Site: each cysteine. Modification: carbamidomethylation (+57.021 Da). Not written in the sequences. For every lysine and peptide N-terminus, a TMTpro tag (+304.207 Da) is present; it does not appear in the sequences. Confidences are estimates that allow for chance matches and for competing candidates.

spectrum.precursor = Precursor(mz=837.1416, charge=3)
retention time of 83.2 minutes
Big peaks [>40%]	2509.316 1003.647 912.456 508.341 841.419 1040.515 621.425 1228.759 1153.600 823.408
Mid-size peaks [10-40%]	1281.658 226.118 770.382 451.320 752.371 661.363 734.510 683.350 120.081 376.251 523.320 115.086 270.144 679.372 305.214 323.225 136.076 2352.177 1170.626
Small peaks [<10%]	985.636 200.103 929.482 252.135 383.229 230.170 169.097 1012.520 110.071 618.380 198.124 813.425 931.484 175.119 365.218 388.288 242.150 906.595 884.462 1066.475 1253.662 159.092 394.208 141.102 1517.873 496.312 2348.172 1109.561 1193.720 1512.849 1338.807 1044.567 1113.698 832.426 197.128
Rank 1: AFCSAAQLQPQPATLLGK (prob. 0.99)
Mods: only the fixed ones
Molecular formula: C100[13C]14H187N25[15N]4O31S
Bond coverage: 15 of 17
Source protein: Numb-like protein (Numbl, A1L1I3)
Residues: 524-541
Specificity: one end was not made by the enzyme
Residues whose order the peaks leave open: P10-Q11, A13-T14
Peak labels: 1003.647 is y7; 912.456 is b6; 508.341 is y2; 841.419 is b5; 1040.515 is b7; 621.425 is y3; 1228.759 is y9; 1153.600 is b8; 823.408 is b5-H2O; 1281.658 is b9; 226.118 is int QP; 770.382 is b4; 451.320 is y1; 752.371 is b4-H2O; 734.510 is y4; 683.350 is b3; 120.081 is Imm-F; 376.251 is b1; 523.320 is b2; 270.144 is int PAT; 305.214 is tag ion; 985.636 is y7-H2O; 200.103 is int AQ; 252.135 is int PAT-H2O; 383.229 is int PATL; 169.097 is int PA; 1012.520 is a7; 198.124 is int QP-CO; 813.425 is a5; 242.150 is int QL; 906.595 is y6; 884.462 is a6; 1253.662 is a9; 394.208 is int PQPA; 141.102 is int PA-CO; 496.312 is int PATLL; 1338.807 is y10-H2O; 1113.698 is y8-H2O

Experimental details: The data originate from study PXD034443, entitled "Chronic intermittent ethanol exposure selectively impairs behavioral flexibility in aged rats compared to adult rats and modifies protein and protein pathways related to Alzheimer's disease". The sample originates from Rattus norvegicus. Experimental condition: material: hippocampus; time: young adult (8 weeks old at start); tmt mix: ethanol gavage and water gavage rats; fraction: 17. Proteolysis was carried out with trypsin. The peptides were measured on Q Exactive HF.